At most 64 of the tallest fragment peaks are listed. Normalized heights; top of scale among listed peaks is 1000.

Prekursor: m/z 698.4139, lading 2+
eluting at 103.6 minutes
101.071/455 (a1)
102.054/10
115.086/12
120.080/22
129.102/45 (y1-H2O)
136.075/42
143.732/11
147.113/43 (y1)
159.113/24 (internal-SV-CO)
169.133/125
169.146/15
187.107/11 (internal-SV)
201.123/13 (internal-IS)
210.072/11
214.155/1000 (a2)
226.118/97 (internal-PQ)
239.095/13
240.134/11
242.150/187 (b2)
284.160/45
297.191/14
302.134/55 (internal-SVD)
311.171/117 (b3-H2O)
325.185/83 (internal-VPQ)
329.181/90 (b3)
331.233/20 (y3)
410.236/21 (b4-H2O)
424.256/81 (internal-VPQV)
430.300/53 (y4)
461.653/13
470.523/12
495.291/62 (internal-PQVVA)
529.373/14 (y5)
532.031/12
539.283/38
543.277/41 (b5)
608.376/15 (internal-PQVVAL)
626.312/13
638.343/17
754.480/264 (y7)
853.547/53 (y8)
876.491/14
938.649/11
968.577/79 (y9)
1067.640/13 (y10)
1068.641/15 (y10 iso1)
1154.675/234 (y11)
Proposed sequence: (cam)-AISVDVPQVVALK
Probability: 0.70

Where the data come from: Conditions of this sample: organism: Helicobacter pylori. Proteins were proteolysed with trypsin.